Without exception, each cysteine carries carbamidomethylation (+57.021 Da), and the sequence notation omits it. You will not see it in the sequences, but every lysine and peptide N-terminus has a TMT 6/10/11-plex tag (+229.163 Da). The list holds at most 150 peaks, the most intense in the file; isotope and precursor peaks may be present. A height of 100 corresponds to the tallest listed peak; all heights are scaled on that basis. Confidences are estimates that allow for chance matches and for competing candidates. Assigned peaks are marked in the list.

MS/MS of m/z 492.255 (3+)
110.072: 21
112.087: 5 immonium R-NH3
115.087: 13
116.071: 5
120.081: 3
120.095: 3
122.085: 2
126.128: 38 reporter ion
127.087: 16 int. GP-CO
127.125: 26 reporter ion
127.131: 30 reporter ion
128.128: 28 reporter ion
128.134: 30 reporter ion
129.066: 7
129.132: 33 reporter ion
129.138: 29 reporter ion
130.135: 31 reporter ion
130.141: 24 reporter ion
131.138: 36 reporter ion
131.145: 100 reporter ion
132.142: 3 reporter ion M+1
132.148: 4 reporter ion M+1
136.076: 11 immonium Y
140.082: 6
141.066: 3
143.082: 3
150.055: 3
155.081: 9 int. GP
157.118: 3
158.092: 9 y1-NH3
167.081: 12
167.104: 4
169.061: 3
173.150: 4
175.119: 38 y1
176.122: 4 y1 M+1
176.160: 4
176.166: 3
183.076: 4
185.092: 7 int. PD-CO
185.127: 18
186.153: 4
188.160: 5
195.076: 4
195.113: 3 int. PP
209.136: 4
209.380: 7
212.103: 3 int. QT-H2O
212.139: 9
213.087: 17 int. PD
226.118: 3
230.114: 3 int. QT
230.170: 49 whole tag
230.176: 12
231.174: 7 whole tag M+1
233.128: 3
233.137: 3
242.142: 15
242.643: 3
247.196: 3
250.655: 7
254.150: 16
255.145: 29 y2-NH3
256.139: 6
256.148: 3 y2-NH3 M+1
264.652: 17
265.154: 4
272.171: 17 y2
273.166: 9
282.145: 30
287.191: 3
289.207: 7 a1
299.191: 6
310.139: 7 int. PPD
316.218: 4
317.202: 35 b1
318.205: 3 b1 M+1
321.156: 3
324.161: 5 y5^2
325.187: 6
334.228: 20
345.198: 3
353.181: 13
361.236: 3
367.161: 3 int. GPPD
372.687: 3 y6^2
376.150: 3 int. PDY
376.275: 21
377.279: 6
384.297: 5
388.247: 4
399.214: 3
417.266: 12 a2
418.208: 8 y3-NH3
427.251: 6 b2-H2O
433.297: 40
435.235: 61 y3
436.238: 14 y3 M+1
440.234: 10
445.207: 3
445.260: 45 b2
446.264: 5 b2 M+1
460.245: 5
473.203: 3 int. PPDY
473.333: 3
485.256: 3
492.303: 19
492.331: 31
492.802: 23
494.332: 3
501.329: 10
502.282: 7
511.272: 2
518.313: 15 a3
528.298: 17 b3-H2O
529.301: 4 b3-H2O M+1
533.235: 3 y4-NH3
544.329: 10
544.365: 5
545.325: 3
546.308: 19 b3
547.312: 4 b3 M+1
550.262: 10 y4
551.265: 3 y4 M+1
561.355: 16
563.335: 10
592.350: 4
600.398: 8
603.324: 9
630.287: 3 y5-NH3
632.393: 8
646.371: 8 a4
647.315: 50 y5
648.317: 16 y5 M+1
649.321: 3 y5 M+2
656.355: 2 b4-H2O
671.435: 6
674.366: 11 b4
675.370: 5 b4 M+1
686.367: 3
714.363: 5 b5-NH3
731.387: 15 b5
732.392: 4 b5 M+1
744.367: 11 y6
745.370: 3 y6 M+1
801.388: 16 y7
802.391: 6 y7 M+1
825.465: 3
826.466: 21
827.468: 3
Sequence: SQTQGPPDYPR 0.99
Modified residues: only the fixed ones
Elemental formula: C61[13C]4H100N17[15N]O21
Calculated mass: 1473.7415 Da
Cleavages seen: 10 of 10
Protein: Large ribosomal subunit protein mL49 (MRPL49, Q13405)
Residues: 27-37
Protein's organism: Homo sapiens
Precursor neutral mass: 1473.743 Da
Termini: one end was not made by the enzyme
Stretches of unproven order: none

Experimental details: Source species: Homo sapiens. Human cells were infected with SARS-CoV-2 and their proteome and translatome were profiled at 2, 6, 10 and 24 hours after infection. Samples were multiplexed with TMT labelling, with a bridge channel of control sample, and the pooled multiplex was fractionated by high-pH reversed-phase chromatography. Recorded for this sample: run type: fraction series; material: cells; fraction: 2. Cleaved with trypsin. Acquired on Q Exactive HF with HCD.